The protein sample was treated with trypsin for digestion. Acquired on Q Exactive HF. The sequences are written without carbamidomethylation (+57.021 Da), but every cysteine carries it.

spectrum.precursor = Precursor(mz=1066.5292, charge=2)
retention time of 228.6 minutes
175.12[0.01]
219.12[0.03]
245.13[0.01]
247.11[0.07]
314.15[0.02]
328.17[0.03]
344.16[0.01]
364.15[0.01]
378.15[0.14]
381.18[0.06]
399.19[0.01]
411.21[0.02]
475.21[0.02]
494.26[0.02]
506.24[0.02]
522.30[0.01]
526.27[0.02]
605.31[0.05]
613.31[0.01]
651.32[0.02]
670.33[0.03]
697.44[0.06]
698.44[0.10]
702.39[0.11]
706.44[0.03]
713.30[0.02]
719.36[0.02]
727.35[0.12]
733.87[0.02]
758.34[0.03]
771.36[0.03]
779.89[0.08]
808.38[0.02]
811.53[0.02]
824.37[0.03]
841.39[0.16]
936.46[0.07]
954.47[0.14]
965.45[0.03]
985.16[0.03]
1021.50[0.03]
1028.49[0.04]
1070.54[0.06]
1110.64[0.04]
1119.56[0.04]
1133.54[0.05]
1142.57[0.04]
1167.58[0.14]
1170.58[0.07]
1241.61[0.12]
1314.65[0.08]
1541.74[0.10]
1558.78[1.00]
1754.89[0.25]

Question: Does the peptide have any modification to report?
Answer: Yes. Modification list: oxidation on M1.

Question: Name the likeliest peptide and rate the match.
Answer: M[Oxidation]VMPVPFFNVINGGSHAGNK
Chance of being right: 90%
Other contenders: MVM[Oxidation]PVPFFNVINGGSHAGNK (5%)
Too few site-determining ions to place the modification firmly.

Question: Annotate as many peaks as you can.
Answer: 219.12 a2 | 245.13 PF internal | 247.11 b2 | 314.15 b3-CH4SO | 328.17 VMP internal | 378.15 b3 | 411.21 b4-CH4SO | 475.21 b4 | 506.24 PFFN internal | 526.27 y5 | 613.31 y6 | 670.33 y7 | 727.35 y8 | 779.89 y15++ | 824.37 y9-NH3 | 841.39 y9 | 936.46 b18++ | 954.47 y10 | 965.45 b8 | 1167.58 y12 | 1314.65 y13 | 1541.74 y15-NH3 | 1558.78 y15 | 1754.89 y17

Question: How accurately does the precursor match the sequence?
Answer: theoretical_mz=1066.5244; error=+4.5 ppm.

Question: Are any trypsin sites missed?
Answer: No site was missed.

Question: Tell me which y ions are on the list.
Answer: y5, y6, y7, y8, y9, y10, y12, y13, y15 and y17.

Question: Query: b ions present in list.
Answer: b2, b3, b4, b8 and b18.